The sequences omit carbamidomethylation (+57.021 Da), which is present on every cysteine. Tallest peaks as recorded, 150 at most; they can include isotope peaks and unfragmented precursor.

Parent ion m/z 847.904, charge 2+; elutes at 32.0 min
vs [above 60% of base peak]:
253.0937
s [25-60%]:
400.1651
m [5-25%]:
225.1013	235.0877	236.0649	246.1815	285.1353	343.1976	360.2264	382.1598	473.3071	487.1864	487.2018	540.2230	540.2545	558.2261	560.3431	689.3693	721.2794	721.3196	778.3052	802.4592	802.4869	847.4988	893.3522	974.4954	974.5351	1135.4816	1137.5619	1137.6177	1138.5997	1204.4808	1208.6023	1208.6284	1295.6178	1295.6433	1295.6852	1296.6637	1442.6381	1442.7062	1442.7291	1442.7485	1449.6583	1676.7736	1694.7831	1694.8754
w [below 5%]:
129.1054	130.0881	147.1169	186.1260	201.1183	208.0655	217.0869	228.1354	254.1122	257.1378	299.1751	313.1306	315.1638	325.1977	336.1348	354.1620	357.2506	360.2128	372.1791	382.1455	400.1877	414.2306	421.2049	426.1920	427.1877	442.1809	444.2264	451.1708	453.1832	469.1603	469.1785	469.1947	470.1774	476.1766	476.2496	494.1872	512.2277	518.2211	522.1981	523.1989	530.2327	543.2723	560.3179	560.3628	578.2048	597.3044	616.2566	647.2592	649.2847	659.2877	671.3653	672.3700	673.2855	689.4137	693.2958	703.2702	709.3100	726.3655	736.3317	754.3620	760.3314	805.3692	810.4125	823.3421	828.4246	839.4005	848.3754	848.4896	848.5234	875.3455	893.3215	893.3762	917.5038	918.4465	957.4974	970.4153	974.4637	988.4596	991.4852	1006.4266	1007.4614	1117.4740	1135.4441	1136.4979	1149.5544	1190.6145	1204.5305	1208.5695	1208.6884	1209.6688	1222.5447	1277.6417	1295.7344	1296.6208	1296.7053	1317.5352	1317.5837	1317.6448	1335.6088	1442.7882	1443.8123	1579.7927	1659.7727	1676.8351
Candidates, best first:
* DHFGTYGDIESINVK (0.99)
Modified residues: none
Elemental formula: C75H111N19O26
Calculated mass: 1693.7948 Da
Matched intensity: 48%
Bond coverage: 12 of 14
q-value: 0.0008
Neutral mass: 1693.793 Da
Order not fixed by the main ion series: G4-T5, V14-K15
Identified fragments: 253.0937 b2+ | 400.1651 b3+ | 540.2230 b5-H2O+ | 974.5351 y9+ | 1442.7062 y13+ | 360.2264 y3+ | 558.2261 b5+ | 1137.5619 y10+ | 560.3431 y5+ | 1295.6433 y12+ | 1135.4816 b10+ | 689.3693 y6+ | 225.1013 a2+ | 893.3522 b8+ | 778.3052 b7+ | 285.1353 internal-HF | 343.1976 y3-NH3+ | 473.3071 y4+ | 1204.4808 b11-H2O+ | 1449.6583 b13+ | 246.1815 y2+ | 802.4592 y7+ | 917.5038 y8+ | 1335.6088 b12+ | 382.1455 b3-H2O+ | 1006.4266 b9+ | 530.2327 a5+ | 1579.7927 y14+ | 130.0881 y1-NH3+ | 257.1378 internal-HF-CO | 875.3455 b8-H2O+ | 703.2702 b6-H2O+ | 1117.4740 b10-H2O+ | 1317.5837 b12-H2O+ | 957.4974 y9-NH3+ | 659.2877 b12-H2O++ | 672.3700 y6-NH3+ | 315.1638 internal-SIN | 1277.6417 y12-H2O+ | 671.3653 y6-H2O+ | 839.4005 prec-NH3++ | 228.1354 internal-IN

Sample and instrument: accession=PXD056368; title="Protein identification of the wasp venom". For digestion, trypsin was used. The experiment used TripleTOF 5600+ as its mass spectrometer.